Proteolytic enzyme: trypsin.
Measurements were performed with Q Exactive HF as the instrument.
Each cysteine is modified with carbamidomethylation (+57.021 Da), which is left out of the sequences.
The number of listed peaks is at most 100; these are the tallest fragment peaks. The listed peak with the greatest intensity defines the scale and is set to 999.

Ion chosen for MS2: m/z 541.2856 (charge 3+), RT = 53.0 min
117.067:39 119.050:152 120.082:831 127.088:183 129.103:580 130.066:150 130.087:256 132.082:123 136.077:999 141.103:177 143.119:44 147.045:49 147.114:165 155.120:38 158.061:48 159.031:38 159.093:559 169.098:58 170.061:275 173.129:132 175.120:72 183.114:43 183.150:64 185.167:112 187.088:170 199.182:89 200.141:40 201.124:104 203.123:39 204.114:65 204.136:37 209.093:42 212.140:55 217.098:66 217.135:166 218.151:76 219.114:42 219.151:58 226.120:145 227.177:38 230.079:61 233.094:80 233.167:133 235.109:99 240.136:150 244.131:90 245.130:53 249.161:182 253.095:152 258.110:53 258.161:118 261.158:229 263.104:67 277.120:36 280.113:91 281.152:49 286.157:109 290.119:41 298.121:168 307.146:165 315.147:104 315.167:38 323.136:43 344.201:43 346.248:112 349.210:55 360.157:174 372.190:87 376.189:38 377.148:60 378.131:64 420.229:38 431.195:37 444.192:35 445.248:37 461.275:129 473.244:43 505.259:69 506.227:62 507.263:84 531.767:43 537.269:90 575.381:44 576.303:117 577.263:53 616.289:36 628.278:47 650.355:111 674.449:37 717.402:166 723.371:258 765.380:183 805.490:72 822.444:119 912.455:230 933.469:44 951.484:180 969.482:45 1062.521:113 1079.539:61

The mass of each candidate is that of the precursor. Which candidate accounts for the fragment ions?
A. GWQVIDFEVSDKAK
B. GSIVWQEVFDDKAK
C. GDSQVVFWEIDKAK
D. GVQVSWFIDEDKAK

GSIVWQEVFDDKAK (B). Compare the matched b and y ions: 5 for A, 9 for B, 5 for C and 4 for D.

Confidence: 0.99
Assigned peaks: [(117.07, "a2"), (120.08, "immonium F"), (129.10, "y1-18"), (130.09, "y1-17"), (147.11, "y1"), (159.09, "immonium W"), (200.14, "y2-18"), (201.12, "y2-17"), (218.15, "y2"), (240.14, "b3-18"), (315.17, "int DKA"), (346.25, "y3"), (376.19, "int EVF"), (378.13, "int FDD"), (444.19, "int WQE"), (461.28, "y4"), (506.23, "int FDDK"), (531.77, "y9-17^2+"), (576.30, "y5"), (723.37, "y6"), (822.44, "y7"), (933.47, "y8-18"), (951.48, "y8"), (1062.52, "y9-17"), (1079.54, "y9")]
Further peaks fit a co-eluting peptide: YNDFLHDPLSLCK, 3+, precursor 541.26. Ions: y2 307.15, y3 420.23, y4 507.26, y6 717.40, y8 969.48